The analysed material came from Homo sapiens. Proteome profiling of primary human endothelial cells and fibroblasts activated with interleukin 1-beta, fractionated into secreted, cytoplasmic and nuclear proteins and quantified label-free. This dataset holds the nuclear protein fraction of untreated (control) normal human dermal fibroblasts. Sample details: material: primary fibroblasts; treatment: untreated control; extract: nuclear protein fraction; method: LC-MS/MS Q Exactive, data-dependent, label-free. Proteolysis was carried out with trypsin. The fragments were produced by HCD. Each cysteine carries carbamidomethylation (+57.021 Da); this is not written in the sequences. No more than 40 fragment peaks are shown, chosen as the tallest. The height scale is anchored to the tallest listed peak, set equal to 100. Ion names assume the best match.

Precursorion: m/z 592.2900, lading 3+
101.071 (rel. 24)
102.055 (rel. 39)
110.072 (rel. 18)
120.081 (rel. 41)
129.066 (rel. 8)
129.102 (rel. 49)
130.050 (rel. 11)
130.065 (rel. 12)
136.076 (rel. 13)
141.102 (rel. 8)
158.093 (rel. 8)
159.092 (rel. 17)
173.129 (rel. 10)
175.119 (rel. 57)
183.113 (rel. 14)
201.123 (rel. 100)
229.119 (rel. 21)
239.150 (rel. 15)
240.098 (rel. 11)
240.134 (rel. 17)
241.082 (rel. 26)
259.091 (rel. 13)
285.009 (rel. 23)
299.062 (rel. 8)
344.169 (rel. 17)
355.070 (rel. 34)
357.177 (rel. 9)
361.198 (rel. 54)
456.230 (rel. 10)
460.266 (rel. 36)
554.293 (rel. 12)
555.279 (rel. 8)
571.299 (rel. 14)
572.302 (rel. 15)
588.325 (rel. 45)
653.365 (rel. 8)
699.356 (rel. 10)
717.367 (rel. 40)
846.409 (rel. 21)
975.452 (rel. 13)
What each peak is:
* 101.071 = imm(Q)
* 102.055 = imm(E)
* 158.093 = y1-NH3
* 159.092 = imm(W)
* 175.119 = y1
* 201.123 = a2
* 229.119 = b2
* 241.082 = internal EE-H2O
* 259.091 = internal EE
* 344.169 = y2-NH3
* 357.177 = b3
* 361.198 = y2
* 456.230 = b8-H2O++
* 460.266 = y3
* 554.293 = b5-H2O
* 555.279 = b5-NH3
* 571.299 = y4-NH3
* 572.302 = b5
* 588.325 = y4
* 653.365 = b6-H2O
* 699.356 = y5-H2O
* 717.367 = y5
* 846.409 = y6
* 975.452 = y7
Proposed peptide: DLQKSVEEEEQVWR [high]
Mods: none
Calculated mass: 1773.8533 Da
Mass error: -2.9 ppm
Intensity explained: 68%
From protein: Ribosome-binding protein 1 (RRBP1, Q9P2E9)
Residues: 1144-1157
Species: Homo sapiens
Measured neutral mass: 1773.848 Da
Order taken from the database: D1-L2, K4-S5, V6-E7